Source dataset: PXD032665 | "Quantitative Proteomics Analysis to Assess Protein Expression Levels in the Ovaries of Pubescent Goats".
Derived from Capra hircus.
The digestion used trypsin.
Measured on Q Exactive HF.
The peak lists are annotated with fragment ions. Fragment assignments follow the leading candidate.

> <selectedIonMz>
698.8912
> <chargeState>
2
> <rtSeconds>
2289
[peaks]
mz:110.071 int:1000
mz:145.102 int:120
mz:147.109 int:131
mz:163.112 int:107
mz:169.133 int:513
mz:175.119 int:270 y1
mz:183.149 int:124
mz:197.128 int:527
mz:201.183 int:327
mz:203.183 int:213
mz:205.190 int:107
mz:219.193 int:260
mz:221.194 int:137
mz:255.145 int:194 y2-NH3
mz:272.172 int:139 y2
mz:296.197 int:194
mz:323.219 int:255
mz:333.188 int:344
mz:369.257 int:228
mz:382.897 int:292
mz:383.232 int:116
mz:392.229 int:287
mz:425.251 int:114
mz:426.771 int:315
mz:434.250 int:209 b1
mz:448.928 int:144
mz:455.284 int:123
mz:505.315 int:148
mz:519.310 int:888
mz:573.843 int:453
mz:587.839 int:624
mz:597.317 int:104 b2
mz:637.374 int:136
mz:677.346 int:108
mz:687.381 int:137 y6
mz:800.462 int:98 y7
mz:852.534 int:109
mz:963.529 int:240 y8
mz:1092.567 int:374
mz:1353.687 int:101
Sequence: (itraq8)-EYLSSLQPR (confidence 99%)
Modifications: an iTRAQ 8-plex tag on the N-terminus
Cleavages seen: 5 of 8
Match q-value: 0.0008
Residues whose order the peaks leave open: S4-Q7